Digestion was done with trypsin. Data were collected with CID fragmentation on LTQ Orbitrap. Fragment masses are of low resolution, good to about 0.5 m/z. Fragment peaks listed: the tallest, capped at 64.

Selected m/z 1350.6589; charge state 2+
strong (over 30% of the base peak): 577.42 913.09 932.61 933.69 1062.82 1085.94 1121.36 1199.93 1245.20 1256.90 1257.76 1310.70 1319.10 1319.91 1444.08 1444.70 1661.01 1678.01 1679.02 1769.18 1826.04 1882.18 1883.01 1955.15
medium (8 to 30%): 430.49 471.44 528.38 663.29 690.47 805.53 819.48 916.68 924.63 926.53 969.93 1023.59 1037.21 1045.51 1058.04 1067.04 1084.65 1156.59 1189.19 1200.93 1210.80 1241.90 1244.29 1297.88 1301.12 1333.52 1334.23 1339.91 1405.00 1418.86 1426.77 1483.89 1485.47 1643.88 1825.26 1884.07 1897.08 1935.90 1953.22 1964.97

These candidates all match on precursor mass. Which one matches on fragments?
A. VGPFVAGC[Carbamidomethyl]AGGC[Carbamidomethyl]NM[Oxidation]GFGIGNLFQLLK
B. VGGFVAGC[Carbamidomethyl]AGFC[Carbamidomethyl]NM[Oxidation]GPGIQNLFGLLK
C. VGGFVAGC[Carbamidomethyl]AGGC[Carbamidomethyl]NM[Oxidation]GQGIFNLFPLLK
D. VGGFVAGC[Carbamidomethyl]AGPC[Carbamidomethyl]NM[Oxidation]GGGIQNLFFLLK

Answer: B

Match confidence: 99%
Peak annotations: 430.49: y4 | 577.42: y5 | 690.47: y6 | 819.48: b9 | 913.09: y16++ | 932.61: y8 | 1023.59: b11 | 1084.65: y10-H2O | 1085.94: y20++ | 1121.36: y21++ | 1199.93: y11 | 1200.93: y11 isotope | 1244.29: y23++ | 1256.90: y12 | 1257.76: y12 isotope | 1297.88: b13 | 1301.12: y25++ | 1426.77: b14-H2O | 1444.70: b14 | 1483.89: b15-H2O | 1678.01: y15 | 1679.02: y15 isotope | 1825.26: y16 | 1882.18: y17 | 1883.01: y17 isotope | 1897.08: b19 | 1953.22: y18